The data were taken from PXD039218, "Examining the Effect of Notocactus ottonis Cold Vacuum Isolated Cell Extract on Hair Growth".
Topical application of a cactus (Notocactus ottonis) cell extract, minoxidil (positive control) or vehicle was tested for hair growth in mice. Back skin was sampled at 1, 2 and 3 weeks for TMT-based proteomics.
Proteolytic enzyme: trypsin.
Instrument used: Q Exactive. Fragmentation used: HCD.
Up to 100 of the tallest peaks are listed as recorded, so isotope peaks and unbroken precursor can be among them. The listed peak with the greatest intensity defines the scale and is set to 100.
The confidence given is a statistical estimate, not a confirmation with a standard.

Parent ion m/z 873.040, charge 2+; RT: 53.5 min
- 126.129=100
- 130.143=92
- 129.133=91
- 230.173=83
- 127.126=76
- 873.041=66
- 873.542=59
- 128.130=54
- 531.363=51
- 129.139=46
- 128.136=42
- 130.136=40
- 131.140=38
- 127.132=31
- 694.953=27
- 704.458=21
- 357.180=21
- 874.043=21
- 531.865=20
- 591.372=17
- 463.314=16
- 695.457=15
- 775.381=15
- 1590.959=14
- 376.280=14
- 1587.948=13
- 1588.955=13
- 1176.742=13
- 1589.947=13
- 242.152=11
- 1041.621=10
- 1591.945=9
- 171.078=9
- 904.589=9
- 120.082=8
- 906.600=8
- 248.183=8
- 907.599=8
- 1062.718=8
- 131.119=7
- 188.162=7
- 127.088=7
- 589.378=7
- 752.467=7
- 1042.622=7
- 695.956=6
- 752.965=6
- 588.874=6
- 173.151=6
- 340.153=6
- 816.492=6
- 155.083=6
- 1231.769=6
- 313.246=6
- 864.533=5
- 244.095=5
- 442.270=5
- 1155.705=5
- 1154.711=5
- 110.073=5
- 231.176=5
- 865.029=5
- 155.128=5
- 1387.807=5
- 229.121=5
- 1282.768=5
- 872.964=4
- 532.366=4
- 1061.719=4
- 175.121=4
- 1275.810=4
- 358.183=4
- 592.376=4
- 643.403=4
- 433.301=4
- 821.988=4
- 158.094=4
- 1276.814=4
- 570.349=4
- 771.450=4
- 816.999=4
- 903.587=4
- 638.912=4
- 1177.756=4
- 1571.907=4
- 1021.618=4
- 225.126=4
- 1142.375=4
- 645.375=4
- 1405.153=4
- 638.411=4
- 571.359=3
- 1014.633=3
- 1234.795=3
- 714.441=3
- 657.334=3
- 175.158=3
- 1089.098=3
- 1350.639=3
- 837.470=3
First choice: LQDLVDK(+229.16)LQSK(+229.16), near certain
PTMs: a TMT 6/10/11-plex tag on K7 and a TMT 6/10/11-plex tag on K11 | Theoretical neutral mass: 1744.0500 Da | Backbone bonds with an ion: 10 of 10 | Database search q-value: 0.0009 | Protein: Myosin-1 (Myh1, Q5SX40) | Protein positions: 1871-1881 | Neutral mass: 1744.065 Da
Matched peaks: 126.129 = reporter, 127.126 = reporter, 127.132 = reporter, 128.130 = reporter, 128.136 = reporter, 129.133 = reporter, 129.139 = reporter, 130.136 = reporter, 130.143 = reporter, 131.140 = reporter, 225.126 = b2-NH3, 230.173 = whole tag, 231.176 = whole tag isotope, 242.152 = b2, 340.153 = b3-NH3, 357.180 = b3, 358.183 = b3 isotope, 376.280 = y1, 463.314 = y2, 531.363 = y5 2+, 531.865 = y5 2+ isotope, 532.366 = y5 2+ 2nd isotope, 588.874 = y6 2+, 589.378 = y6 2+ isotope, 591.372 = y3, 592.376 = y3 isotope, 638.411 = y7 2+, 638.912 = y7 2+ isotope, 694.953 = y8 2+, 695.457 = y8 2+ isotope, 695.956 = y8 2+ 2nd isotope, 704.458 = y4, 714.441 = DK(+229.16)LQ internal, 752.467 = y9 2+, 752.965 = y9 2+ isotope, 816.492 = y10 2+, 816.999 = y10 2+ isotope, 864.533 = prec-NH3 2+, 865.029 = prec-NH3 2+ isotope, 873.041 = prec 2+, 873.542 = prec 2+ isotope, 874.043 = prec 2+ 2nd isotope, 1041.621 = b7, 1042.622 = b7 isotope, 1061.719 = y5, 1154.711 = b8, 1155.705 = b8 isotope, 1176.742 = y6, 1275.810 = y7, 1276.814 = y7 isotope, 1282.768 = b9